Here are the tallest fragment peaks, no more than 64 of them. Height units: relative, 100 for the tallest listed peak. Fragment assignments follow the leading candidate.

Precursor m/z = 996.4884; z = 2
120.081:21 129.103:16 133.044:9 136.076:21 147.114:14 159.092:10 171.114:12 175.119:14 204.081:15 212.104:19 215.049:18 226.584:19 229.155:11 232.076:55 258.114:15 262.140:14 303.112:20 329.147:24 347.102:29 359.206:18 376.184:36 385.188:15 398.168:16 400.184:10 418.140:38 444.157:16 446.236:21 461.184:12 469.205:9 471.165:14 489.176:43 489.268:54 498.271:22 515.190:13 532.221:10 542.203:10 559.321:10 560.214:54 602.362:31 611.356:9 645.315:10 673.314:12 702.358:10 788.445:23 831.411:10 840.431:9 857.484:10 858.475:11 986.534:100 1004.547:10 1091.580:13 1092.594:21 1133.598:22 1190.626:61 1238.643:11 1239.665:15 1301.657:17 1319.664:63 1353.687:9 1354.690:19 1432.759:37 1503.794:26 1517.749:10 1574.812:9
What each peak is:
m/z 147.114: y1 +K
m/z 262.140: y2 +D
m/z 376.184: y3 +N
m/z 489.268: y4 +I
m/z 602.362: y5 +I
m/z 788.445: y6 +W
m/z 986.534: y8 +PT
m/z 1133.598: y9 +F
m/z 1190.626: y10 +G
m/z 1319.664: y11 +E
m/z 1432.759: y12 +I
m/z 1503.794: y13 +A
m/z 1574.812: y14 +A
m/z 232.076: b2 +AC(cam)
m/z 303.112: b3 +A
m/z 418.140: b4 +D
m/z 489.176: b5 +A
m/z 560.214: b6 +A
m/z 129.103: y1-H2O
m/z 1301.657: y11-H2O
m/z 471.165: b5-H2O
m/z 542.203: b6-H2O
m/z 204.081: a2
m/z 461.184: a5
m/z 532.221: a6
m/z 329.147: internal-ADAA
m/z 347.102: internal-C(cam)AD
m/z 385.188: internal-PTW
m/z 498.271: internal-PTWI
m/z 611.356: internal-PTWII
m/z 120.081: imm. F
m/z 133.044: imm. C(cam)
m/z 159.092: imm. W
First choice: AC(cam)ADAAIEGFPTWIINDK, near certain
Matched intensity: 69% | Cleavages seen: 15 of 17 | Neutral mass: 1990.962 Da
Likely also present: LGTDSYNFSFAQVLSPSR, charge 2, m/z 994.98; its peaks: b2 171.114, y1 175.119, y3 359.206, y4 446.236, y5 559.321, y8 857.484

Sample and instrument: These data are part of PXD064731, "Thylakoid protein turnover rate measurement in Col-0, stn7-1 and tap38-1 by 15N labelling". The biological material was derived from Arabidopsis thaliana. The sample: strain: Col-0; genotype: wild type; treatment: 15N metabolic labelling. The proteins underwent trypsin digestion. Run on Orbitrap Exploris 240, fragmented with HCD.